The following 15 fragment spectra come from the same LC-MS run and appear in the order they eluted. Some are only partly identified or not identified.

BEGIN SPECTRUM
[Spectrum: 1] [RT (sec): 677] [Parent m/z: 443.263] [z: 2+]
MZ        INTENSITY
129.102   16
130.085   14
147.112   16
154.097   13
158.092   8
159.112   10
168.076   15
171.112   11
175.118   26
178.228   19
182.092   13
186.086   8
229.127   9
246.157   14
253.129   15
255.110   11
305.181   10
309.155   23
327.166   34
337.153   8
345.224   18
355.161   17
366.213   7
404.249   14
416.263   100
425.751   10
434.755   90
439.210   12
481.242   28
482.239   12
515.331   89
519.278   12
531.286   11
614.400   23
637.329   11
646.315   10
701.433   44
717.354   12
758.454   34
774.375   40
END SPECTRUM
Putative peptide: none found

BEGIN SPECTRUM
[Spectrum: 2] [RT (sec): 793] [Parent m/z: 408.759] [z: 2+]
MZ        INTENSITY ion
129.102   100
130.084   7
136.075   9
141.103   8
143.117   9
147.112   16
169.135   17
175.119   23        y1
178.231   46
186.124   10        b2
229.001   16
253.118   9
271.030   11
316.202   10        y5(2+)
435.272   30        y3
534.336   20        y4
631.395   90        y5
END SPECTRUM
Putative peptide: GKPVFIR
Confidence: 75%

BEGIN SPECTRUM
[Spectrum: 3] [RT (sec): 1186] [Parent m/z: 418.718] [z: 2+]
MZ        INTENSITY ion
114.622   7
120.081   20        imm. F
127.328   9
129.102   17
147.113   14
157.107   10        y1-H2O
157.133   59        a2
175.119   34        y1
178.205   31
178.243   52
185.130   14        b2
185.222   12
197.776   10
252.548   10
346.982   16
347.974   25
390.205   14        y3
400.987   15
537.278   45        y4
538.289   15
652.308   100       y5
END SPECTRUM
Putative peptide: ALDFTNR
Confidence: 75%

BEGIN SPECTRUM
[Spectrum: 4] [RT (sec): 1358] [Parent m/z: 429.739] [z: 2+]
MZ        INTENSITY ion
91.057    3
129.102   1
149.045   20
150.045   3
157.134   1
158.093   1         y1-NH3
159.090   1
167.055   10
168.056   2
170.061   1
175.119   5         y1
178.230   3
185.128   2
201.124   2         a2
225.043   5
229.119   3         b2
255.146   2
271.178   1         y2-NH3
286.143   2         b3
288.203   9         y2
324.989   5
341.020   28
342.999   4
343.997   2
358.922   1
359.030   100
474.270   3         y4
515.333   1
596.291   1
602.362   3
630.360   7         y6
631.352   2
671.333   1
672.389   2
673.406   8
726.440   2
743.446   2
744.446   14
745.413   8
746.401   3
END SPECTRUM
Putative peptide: LDGVADLR
Confidence: 75%

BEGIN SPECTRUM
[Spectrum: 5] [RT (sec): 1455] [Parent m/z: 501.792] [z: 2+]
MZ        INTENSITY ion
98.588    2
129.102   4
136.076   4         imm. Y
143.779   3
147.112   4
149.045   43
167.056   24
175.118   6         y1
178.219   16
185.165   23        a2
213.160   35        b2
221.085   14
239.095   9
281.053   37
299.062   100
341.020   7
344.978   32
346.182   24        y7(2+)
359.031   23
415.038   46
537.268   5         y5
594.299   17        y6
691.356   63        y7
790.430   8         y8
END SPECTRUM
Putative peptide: VLVPGAAYGR
Confidence: 90%
Theoretical neutral mass: 1001.5658 Da
Explained intensity: 34%
Backbone bonds with an ion: 5 of 9
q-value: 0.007

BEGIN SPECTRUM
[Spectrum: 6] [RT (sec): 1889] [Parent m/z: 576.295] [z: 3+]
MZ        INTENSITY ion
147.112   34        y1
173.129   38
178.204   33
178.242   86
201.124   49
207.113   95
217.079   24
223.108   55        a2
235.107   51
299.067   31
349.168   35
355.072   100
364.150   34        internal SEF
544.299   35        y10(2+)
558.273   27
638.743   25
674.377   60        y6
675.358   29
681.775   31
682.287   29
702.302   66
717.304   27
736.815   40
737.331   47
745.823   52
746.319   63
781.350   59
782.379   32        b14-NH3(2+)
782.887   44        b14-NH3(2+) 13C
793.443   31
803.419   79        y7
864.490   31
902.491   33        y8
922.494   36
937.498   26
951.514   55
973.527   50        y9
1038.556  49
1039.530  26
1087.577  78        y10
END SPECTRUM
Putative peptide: YSEFINAVEANKVDK
Confidence: 90%
Theoretical neutral mass: 1725.8574 Da
Explained intensity: 29%
Backbone bonds with an ion: 6 of 14
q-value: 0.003

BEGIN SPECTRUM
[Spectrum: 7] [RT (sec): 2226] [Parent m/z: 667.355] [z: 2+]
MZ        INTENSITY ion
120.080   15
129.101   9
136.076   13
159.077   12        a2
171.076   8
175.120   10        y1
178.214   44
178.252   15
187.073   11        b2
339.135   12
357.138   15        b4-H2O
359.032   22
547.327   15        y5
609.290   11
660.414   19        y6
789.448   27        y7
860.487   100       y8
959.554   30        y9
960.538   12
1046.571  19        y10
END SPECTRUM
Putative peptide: ADTSVAELSTALR
Confidence: 99%
Theoretical neutral mass: 1332.6885 Da
Explained intensity: 61%
Backbone bonds with an ion: 8 of 12
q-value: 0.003

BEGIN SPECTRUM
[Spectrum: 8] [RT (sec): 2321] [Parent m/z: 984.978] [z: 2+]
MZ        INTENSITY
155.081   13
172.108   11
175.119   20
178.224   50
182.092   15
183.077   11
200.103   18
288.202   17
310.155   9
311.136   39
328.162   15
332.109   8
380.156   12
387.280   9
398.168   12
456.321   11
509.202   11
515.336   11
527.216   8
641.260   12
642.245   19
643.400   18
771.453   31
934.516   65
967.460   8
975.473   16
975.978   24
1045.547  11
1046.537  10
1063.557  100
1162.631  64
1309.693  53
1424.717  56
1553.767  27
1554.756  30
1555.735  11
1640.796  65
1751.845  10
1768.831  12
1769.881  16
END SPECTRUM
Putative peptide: no reliable match
Several fragments fit a peptide of similar m/z: QAQSEDFVEYQQQVLR [z=2] - y1 (175.12) | b2 (200.10) | y2 (288.20) | b3 (328.16) | y7 (934.52) | y8 (1063.56) | y10 (1309.69) | y11 (1424.72) | y12 (1553.77) | y13 (1640.80)

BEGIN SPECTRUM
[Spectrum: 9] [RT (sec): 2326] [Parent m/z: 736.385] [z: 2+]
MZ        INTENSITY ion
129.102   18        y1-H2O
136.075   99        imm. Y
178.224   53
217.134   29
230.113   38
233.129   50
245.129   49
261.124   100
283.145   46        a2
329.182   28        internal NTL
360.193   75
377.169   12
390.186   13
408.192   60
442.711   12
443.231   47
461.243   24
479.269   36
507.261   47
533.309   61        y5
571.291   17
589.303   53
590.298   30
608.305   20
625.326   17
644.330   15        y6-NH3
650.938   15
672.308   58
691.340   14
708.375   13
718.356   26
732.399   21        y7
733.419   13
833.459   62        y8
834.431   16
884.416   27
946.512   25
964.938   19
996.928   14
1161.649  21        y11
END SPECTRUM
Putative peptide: YFNTLTAQPAFAK
Confidence: 75%

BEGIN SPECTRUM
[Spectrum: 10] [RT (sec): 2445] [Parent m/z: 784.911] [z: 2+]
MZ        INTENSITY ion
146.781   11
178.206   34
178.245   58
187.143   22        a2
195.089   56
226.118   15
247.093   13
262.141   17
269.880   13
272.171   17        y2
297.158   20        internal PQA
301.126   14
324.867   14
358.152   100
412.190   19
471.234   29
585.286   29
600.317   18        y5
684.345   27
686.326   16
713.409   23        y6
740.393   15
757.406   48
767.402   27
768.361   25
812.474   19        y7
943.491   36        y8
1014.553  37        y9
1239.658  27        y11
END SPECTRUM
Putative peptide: TIDPQAMVLAQEPR
Confidence: 90%
Theoretical neutral mass: 1567.8028 Da
Explained intensity: 27%
Backbone bonds with an ion: 7 of 13
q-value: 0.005

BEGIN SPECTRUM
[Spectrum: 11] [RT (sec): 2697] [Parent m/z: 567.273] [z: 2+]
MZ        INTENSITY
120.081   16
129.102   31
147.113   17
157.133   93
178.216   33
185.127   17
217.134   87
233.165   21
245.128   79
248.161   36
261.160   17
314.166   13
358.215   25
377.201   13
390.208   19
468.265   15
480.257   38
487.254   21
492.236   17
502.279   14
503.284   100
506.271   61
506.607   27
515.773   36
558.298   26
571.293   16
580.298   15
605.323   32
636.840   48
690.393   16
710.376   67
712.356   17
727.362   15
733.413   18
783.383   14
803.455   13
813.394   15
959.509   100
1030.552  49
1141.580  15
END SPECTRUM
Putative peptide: none found

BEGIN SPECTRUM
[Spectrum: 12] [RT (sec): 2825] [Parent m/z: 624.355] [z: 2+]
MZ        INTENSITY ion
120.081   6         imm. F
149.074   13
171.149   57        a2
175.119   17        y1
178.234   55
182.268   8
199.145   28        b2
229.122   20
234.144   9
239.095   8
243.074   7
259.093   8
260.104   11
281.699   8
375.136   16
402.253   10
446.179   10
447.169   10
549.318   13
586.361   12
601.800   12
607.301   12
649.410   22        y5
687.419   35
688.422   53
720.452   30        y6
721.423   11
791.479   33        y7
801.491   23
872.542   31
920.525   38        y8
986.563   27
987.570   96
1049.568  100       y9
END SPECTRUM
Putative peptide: VVEEAATFLLR
Confidence: 98%
Theoretical neutral mass: 1246.6921 Da
Explained intensity: 39%
Backbone bonds with an ion: 6 of 10
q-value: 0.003

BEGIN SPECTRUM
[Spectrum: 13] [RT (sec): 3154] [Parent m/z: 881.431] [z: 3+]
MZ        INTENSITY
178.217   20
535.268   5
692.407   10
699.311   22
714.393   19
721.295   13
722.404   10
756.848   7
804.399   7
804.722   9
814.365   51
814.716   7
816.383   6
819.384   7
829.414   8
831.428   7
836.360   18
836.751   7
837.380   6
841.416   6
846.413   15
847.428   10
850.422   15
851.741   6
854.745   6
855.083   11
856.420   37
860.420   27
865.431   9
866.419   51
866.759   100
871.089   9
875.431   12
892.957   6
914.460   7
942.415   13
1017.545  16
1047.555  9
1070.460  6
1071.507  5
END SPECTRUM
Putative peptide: not identified

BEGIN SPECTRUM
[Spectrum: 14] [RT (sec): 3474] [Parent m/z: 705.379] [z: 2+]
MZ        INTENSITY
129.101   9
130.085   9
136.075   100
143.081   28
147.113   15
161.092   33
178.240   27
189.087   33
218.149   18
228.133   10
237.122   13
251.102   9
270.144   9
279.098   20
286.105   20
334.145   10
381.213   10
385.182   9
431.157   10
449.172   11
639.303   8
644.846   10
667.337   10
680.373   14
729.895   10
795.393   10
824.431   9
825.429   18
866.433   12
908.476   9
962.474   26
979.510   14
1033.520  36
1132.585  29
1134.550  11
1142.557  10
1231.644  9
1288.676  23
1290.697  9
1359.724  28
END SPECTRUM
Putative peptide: unidentified

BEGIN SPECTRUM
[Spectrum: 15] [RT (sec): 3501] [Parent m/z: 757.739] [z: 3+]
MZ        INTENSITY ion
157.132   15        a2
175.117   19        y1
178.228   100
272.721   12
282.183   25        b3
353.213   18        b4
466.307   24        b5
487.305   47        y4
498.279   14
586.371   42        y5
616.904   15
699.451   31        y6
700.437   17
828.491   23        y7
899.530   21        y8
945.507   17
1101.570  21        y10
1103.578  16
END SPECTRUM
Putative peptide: ALPAIIADNAGYDSAELVAQLR
Confidence: 90%
Theoretical neutral mass: 2270.1907 Da
Explained intensity: 60%
Backbone bonds with an ion: 10 of 21
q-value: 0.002

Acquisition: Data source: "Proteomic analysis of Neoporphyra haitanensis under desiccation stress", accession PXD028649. The origin of the sample is Pyropia haitanensis. The study asks how the intertidal red alga Neoporphyra haitanensis responds at the protein level to desiccation and rehydration cycling. Thalli were air-dried to set relative water contents and then rehydrated. These runs compare fully hydrated thalli with thalli dried to 5% relative water content, using label-free proteomics. Protein cleavage by trypsin. Instrument and fragmentation method: Orbitrap Fusion Lumos, HCD.